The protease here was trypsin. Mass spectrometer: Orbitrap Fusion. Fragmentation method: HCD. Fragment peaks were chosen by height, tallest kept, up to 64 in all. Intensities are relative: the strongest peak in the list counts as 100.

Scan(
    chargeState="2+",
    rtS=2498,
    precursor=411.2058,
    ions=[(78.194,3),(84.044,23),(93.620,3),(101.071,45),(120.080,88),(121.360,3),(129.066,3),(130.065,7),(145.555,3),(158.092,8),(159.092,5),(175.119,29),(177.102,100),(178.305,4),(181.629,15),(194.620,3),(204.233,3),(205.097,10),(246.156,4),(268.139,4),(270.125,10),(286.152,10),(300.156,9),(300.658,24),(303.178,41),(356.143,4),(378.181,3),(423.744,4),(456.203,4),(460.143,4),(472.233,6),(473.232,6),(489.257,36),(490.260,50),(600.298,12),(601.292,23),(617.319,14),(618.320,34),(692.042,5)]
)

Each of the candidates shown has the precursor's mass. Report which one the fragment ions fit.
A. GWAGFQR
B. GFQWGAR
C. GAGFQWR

Answer: B (GFQWGAR). Matches among the b and y ions: 2 for A, 6 for B and 3 for C.

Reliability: near certain
Labelled peaks: a2 = 177.102; imm(F) = 120.080; imm(Q) = 101.071; y3 = 303.178; y4 = 489.257; y1 = 175.119; imm(Q-NH3) = 84.044; y5 = 617.319; b2 = 205.097; y3-NH3 = 286.152; y1-NH3 = 158.092; y4-NH3 = 472.233; imm(W) = 159.092; y2 = 246.156; int(GA) = 129.066